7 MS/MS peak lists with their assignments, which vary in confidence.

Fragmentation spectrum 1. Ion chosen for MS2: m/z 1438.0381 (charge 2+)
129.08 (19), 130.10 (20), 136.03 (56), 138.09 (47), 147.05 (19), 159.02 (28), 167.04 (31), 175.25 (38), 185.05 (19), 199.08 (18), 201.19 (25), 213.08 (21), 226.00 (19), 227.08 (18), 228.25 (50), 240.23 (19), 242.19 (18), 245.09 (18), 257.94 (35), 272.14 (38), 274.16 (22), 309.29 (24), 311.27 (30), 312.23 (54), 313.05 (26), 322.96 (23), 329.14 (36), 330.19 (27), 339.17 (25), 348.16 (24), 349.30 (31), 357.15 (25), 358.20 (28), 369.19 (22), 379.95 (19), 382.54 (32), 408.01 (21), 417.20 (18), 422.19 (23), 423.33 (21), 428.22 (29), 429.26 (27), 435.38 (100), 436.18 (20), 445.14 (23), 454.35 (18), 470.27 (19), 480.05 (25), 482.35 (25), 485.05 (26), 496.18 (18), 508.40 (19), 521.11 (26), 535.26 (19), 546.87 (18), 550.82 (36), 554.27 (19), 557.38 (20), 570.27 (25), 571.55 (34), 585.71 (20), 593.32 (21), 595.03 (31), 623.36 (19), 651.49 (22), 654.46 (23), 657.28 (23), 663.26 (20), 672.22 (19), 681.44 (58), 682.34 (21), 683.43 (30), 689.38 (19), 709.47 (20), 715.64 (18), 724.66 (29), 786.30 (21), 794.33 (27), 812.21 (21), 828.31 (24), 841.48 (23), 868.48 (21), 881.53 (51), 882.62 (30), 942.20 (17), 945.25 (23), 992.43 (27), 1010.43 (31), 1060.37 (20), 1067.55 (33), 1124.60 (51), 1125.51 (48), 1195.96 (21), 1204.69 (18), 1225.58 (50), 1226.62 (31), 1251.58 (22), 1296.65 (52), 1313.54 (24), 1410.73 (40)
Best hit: VQEAQDSDS[+79.9663]DT[+79.9663]EGGATGGEAEMDFLR
Conf.: toss-up
Alternatives: VQEAQDS[+79.9663]DS[+79.9663]DTEGGATGGEAEMDFLR (long shot); VQEAQDS[+79.9663]DSDT[+79.9663]EGGATGGEAEMDFLR (long shot)
The fragments leave the site open.
Peak labels for the leading candidate:
175.25 → y1
228.25 → b2
329.14 → a3
339.17 → b3-H2O
357.15 → b3
428.22 → b4
435.38 → y3
436.18 → y3+i
654.46 → b6-NH3
681.44 → y5
682.34 → y5+i
881.53 → y7
882.62 → y7+i
1010.43 → y8 or y19-H3PO4^2
1067.55 → y9
1124.60 → y10
1225.58 → y11
1226.62 → y11+i
1296.65 → y12
1410.73 → y14

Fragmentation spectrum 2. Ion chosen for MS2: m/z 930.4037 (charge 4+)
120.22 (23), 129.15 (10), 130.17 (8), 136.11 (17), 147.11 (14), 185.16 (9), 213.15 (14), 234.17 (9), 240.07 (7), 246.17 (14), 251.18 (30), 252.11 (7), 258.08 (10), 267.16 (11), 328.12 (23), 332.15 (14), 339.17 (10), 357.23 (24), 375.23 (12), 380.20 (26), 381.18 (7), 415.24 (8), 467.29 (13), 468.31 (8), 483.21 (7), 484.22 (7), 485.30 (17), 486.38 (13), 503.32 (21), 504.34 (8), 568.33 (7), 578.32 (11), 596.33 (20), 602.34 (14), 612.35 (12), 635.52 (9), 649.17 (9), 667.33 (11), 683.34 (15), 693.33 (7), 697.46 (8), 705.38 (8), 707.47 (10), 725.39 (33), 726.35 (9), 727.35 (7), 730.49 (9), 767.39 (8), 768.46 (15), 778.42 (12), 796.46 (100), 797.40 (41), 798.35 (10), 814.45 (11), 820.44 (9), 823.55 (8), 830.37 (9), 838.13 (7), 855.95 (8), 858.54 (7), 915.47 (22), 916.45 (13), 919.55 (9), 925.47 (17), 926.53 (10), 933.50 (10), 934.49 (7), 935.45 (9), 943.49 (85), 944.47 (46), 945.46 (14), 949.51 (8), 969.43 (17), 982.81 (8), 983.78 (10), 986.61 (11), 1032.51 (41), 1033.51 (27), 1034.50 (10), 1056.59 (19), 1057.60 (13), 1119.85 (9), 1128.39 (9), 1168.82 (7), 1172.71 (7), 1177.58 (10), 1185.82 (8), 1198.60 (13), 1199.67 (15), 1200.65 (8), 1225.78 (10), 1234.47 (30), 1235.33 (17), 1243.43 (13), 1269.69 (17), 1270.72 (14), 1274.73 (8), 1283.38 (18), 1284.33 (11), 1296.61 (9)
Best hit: LHESEEAFIPDDSSQYRT[+79.9663]PS[+79.9663]PGEQQQVQEVK
Conf.: toss-up
Alternatives: LHESEEAFIPDDS[+79.9663]S[+79.9663]QYRTPSPGEQQQVQEVK (long shot); LHESEEAFIPDDSS[+79.9663]QYRT[+79.9663]PSPGEQQQVQEVK (long shot); LHESEEAFIPDDSS[+79.9663]QYRTPS[+79.9663]PGEQQQVQEVK (long shot)
The fragments leave the site open.
Peak labels for the leading candidate:
120.22 → Imm-F
129.15 → y1-H2O
136.11 → Imm-Y
147.11 → y1
234.17 → b4^2 or b2-NH3
246.17 → y2
251.18 → b2
357.23 → y3-H2O
375.23 → y3
380.20 → b3
381.18 → b3+i
467.29 → b4
485.30 → y4-H2O
503.32 → y4
504.34 → y4+i
578.32 → b5-H2O
596.33 → b5
602.34 → y5
697.46 → a6
725.39 → b6
726.35 → b6+i
730.49 → y6
767.39 → y13^2
778.42 → b7-H2O
796.46 → b7
797.40 → b7+i
858.54 → y7
915.47 → a8
943.49 → b8
944.47 → b8+i
986.61 → y8
1032.51 → y17-H3PO4^2
1056.59 → b9
1057.60 → b9+i
1168.82 → y19^2
1172.71 → y10
1234.47 → y21-H3PO4^2
1269.69 → y11
1270.72 → y11+i

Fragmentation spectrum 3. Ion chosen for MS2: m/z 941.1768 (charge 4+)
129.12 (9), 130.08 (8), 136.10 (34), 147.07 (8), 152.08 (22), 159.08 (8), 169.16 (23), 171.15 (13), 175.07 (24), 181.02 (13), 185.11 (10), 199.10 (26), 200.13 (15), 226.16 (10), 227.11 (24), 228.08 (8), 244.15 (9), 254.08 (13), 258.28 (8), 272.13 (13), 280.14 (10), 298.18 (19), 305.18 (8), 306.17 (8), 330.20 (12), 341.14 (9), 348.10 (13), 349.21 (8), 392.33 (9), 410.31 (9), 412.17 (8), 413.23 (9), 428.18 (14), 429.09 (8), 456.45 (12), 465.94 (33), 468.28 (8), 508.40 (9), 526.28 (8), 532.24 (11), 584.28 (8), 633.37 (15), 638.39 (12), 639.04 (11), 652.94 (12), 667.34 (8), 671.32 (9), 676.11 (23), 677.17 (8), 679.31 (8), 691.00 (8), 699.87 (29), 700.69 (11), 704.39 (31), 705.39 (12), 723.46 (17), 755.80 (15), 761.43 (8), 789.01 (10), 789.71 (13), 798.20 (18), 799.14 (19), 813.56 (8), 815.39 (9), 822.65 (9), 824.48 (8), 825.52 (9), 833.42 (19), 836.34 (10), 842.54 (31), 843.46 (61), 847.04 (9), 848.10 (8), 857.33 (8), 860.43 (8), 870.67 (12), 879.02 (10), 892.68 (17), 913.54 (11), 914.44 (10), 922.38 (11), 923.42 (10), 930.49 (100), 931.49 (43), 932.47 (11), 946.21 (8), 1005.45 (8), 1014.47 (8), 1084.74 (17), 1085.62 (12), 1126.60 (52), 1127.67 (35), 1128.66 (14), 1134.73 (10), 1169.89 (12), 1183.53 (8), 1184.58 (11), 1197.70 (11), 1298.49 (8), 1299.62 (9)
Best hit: none found

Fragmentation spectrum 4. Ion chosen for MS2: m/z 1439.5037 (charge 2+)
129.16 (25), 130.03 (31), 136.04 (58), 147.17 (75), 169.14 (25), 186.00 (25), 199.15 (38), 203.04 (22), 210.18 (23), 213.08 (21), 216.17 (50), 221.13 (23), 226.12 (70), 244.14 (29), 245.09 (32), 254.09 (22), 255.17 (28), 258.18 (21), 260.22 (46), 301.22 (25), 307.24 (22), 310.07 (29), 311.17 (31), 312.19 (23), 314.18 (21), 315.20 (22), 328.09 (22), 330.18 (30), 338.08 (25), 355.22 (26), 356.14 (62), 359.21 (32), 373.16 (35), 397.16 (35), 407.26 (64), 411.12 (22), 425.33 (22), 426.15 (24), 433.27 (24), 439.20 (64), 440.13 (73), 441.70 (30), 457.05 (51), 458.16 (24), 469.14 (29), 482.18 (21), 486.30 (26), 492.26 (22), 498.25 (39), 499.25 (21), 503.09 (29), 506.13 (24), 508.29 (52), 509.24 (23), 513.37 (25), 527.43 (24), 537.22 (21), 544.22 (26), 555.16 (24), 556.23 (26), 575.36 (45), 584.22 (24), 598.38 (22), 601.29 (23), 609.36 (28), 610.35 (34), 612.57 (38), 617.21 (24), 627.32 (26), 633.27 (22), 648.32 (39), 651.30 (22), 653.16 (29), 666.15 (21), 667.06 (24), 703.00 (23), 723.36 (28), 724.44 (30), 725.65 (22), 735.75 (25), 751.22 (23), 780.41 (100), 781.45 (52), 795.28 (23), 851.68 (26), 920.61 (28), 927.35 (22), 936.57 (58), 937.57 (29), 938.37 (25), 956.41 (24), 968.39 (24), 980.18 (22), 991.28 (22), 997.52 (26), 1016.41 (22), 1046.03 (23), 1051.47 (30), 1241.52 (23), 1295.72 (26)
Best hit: NEEDSEGS[+79.9663]S[+79.9663]DEDEDEDGVGNTTFLK
Conf.: toss-up
Alternatives: NEEDS[+79.9663]EGS[+79.9663]SDEDEDEDGVGNTTFLK (long shot); NEEDS[+79.9663]EGSS[+79.9663]DEDEDEDGVGNTTFLK (long shot)
The fragments leave the site open.
Peak labels for the leading candidate:
129.16 → y1-H2O
147.17 → y1
216.17 → a2
226.12 → b2-H2O
244.14 → b2
260.22 → y2
355.22 → b3-H2O
356.14 → b3-NH3
373.16 → b3
407.26 → y3
508.29 → y4
509.24 → y4+i
575.36 → b5
609.36 → y5
648.32 → y12^2
723.36 → y6
780.41 → y7
781.45 → y7+i
936.57 → y9
937.57 → y9+i
1051.47 → y10
1295.72 → y12

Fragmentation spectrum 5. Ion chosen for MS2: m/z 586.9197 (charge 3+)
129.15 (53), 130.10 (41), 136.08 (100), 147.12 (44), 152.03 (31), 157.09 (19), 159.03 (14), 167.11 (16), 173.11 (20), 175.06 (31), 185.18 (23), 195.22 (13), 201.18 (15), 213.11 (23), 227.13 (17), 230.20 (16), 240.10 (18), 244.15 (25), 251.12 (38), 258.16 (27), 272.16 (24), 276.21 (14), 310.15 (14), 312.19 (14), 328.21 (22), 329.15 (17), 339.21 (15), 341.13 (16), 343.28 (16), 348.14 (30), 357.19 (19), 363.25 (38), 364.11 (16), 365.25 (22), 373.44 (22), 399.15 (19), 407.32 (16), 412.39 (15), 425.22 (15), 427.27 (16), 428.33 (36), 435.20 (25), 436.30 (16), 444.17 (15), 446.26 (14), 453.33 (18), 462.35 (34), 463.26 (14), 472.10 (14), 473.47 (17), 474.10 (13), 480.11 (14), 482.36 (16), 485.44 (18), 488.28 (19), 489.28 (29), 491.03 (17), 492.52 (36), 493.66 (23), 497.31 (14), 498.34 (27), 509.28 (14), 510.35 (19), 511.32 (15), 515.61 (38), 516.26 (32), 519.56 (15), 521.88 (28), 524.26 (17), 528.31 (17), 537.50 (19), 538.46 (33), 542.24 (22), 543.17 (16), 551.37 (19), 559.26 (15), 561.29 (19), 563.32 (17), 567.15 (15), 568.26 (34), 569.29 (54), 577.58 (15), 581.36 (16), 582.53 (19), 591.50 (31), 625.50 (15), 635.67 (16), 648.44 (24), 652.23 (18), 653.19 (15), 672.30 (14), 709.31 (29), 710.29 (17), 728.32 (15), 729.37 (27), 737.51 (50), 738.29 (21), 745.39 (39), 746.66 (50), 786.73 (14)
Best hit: AGGGRPSS[+79.9663]PS[+79.9663]PSVVSEK
Conf.: likely
Alternatives: AGGGRPS[+79.9663]SPS[+79.9663]PSVVSEK (long shot); AGGGRPS[+79.9663]S[+79.9663]PSPSVVSEK (long shot)
The fragments leave the site open.
Peak labels for the leading candidate:
129.15 → b2
147.12 → y1
258.16 → y2-H2O
276.21 → y2
363.25 → y3
462.35 → y4
463.26 → y4+i
561.29 → y5
648.44 → y6
745.39 → y7

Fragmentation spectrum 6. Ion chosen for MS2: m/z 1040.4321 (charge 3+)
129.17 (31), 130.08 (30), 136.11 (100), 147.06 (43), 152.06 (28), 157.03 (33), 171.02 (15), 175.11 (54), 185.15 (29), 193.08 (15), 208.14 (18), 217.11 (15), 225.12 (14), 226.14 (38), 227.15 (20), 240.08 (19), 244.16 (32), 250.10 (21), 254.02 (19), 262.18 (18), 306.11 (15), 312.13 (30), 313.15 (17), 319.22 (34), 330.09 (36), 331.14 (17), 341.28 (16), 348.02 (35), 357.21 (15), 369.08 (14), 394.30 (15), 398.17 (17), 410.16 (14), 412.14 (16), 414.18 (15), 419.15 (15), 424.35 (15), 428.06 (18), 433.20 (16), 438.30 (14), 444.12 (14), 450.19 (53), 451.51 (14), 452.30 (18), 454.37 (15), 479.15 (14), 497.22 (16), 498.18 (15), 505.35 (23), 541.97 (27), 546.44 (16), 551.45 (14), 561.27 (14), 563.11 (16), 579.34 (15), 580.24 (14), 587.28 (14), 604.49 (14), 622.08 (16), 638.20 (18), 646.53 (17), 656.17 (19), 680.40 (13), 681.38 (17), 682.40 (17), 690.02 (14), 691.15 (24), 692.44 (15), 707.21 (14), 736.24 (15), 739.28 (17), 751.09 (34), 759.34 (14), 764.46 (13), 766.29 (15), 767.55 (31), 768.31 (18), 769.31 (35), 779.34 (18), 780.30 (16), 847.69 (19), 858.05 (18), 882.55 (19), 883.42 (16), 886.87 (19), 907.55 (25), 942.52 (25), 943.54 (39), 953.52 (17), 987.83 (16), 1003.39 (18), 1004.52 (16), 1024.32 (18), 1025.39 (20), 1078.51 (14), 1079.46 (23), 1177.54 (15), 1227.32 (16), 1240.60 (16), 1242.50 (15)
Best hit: none found

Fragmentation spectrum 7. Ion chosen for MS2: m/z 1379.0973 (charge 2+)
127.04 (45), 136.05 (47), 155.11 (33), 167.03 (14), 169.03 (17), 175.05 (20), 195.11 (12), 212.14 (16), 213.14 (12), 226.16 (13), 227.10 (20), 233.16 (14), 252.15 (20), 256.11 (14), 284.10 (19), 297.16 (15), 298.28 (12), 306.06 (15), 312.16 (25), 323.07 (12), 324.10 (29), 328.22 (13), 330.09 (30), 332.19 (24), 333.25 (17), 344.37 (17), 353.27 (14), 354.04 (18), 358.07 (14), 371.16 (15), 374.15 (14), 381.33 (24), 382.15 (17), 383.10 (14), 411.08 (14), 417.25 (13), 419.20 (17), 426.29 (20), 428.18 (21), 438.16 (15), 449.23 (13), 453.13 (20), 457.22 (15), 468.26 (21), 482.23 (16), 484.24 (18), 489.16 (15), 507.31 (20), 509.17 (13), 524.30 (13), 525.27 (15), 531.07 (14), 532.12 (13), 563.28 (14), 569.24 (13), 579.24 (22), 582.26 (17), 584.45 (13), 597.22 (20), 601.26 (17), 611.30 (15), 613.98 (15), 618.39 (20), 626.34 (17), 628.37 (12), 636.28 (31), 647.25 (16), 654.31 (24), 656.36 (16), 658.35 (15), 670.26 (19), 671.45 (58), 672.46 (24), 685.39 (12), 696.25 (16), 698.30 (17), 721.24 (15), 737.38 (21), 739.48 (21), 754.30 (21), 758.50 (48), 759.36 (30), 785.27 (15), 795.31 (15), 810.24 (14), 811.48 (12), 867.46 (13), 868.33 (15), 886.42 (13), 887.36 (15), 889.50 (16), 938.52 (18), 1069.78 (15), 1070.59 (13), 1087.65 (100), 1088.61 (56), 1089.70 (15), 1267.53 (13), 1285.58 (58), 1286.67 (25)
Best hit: GPPEGSETMPYIDES[+79.9663]PTMSPQLSAR
Conf.: near certain
PTMs: phosphorylation on S15
Calculated monoisotopic mass: 2756.1711 Da
Mass error: +3.3 ppm
Matched intensity: 40%
Backbone bonds with an ion: 13 of 24
Residues whose order the peaks leave open: G1-P2, T8-M9, P10-S15, P16-T17, P20-L22, S23-A24
Peak labels:
127.04 → a2
136.05 → Imm-Y
155.11 → b2
175.05 → y1
252.15 → b3
333.25 → y3
353.27 → a4
381.33 → b4
438.16 → b5
507.31 → b6-H2O
525.27 → b6
626.34 → a7
636.28 → b7-H2O
654.31 → b7
671.45 → y6
672.46 → y6+i
737.38 → b8-H2O
758.50 → y7
759.36 → y7+i
868.33 → b9-H2O
886.42 → b9
889.50 → y8
1087.65 → y10
1088.61 → y10+i
1285.58 → y12-H3PO4
1286.67 → y12-H3PO4+i

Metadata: The sample originates from Mus musculus. Acquired on Orbitrap Fusion Lumos. Fragment masses are of low resolution, good to about 0.5 m/z.